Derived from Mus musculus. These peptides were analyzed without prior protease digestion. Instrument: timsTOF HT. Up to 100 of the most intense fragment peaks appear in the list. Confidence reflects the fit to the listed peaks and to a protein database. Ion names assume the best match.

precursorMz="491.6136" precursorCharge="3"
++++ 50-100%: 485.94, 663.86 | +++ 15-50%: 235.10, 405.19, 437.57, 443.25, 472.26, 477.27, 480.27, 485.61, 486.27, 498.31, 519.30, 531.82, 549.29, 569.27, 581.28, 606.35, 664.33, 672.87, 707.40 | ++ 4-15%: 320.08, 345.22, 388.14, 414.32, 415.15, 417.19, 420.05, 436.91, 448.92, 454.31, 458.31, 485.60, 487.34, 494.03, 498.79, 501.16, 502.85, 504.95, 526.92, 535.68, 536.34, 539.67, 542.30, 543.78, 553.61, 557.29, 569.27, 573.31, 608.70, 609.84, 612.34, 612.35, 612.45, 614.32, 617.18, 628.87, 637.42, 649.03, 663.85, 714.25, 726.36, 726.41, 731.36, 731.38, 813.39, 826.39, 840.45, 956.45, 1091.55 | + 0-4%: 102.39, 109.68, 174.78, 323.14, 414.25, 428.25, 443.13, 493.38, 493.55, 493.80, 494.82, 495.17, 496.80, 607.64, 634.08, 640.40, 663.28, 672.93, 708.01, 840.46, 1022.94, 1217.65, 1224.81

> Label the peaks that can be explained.
m/z 477.27: y4
m/z 1217.65: y10
m/z 498.31: b4
m/z 612.34: b5 +N
m/z 840.46: b7 +LD
m/z 498.79: b8 2+ +R
m/z 542.30: b9 2+ +S
m/z 606.35: b10 2+ +K
m/z 663.86: b11 2+ +D
m/z 731.36: y6-NH3
m/z 543.78: y9-H2O 2+
m/z 485.61: precursor-H2O 3+
m/z 485.94: precursor-NH3 3+

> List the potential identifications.
RVLENLDRSKDK
Match confidence: high